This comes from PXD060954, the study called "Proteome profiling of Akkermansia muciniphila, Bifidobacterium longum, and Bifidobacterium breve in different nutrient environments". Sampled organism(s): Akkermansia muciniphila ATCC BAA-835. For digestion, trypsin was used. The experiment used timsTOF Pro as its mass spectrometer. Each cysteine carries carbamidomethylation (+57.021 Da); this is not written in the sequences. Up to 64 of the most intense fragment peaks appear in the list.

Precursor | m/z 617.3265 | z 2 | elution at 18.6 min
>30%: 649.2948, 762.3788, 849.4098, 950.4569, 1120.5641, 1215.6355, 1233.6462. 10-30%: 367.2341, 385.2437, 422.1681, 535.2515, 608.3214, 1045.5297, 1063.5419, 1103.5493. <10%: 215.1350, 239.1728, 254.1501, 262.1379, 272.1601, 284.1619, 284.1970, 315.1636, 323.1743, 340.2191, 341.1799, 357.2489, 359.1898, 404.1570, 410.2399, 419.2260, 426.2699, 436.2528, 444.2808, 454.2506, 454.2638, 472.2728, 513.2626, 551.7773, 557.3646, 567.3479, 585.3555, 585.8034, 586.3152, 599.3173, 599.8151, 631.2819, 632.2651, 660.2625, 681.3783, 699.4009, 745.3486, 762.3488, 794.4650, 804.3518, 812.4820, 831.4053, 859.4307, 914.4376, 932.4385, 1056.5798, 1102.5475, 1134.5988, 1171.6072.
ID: LGLTSLNLCDK 99%
PTMs: only the fixed ones
Calculated monoisotopic mass: 1232.6435 Da
Explained intensity: 83%
Organism: Akkermansia muciniphila
Order not shown by the fragments: D10-K11
Annotated peaks:
254.1501  int(GLT-H2O)
262.1379  y2
272.1601  int(GLT)
284.1970  b3
315.1636  int(SLN)
357.2489  a4
359.1898  int(GLTS)
367.2341  b4-H2O
385.2437  b4
404.1570  y3-H2O
422.1681  y3
444.2808  a5
454.2638  b5-H2O
472.2728  b5
535.2515  y4
551.7773  y10-H2O^2
557.3646  a6
567.3479  b6-H2O
585.3555  b6
608.3214  precursor-H2O^2
631.2819  y5-H2O
632.2651  y5-NH3
649.2948  y5
699.4009  b7
745.3486  y6-NH3
762.3788  y6
812.4820  b8
831.4053  y7-H2O
849.4098  y7
932.4385  y8-H2O
950.4569  y8
1045.5297  y9-H2O
1063.5419  y9
1102.5475  y10-H2O
1120.5641  y10
1233.6462  precursor